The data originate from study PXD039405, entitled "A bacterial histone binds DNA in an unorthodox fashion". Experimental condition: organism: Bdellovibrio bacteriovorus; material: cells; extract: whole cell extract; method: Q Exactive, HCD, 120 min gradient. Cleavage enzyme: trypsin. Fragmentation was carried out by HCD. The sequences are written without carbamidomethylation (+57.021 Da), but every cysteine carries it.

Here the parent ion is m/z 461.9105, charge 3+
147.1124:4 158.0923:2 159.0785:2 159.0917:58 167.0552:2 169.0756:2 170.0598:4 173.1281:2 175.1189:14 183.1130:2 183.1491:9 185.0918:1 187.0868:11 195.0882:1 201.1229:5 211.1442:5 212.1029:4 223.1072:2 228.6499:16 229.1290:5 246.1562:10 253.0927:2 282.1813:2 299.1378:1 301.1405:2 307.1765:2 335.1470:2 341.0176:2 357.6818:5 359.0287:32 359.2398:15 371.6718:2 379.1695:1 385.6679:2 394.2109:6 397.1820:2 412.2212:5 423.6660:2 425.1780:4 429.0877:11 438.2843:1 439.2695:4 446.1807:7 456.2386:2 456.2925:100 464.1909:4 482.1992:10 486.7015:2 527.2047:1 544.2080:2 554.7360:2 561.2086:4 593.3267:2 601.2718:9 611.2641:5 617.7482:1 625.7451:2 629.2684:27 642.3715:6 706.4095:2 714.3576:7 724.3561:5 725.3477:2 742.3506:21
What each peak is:
y1-NH3 158.0923
Imm-W 159.0917
y1 175.1189
internal PI-CO 183.1491
internal HG 195.0882
internal PI 211.1442
y4²⁺ 228.6499
y2-NH3 229.1290
y2 246.1562
internal DH 253.0927
internal PIA 282.1813
y3 359.2398
a4 397.1820
b4 425.1780
y4-H2O 438.2843
y4-NH3 439.2695
prec-NH3³⁺ 456.2386
y4 456.2925
b5-H2O 464.1909
b5 482.1992
a6 601.2718
b6 629.2684
y5 642.3715
a7 714.3576
b7 742.3506
Best candidate: ATDHGFLWPIAR - 0.99
Error: +0.1 ppm
Intensity explained: 69%
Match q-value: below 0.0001
Observed mass: 1382.710 Da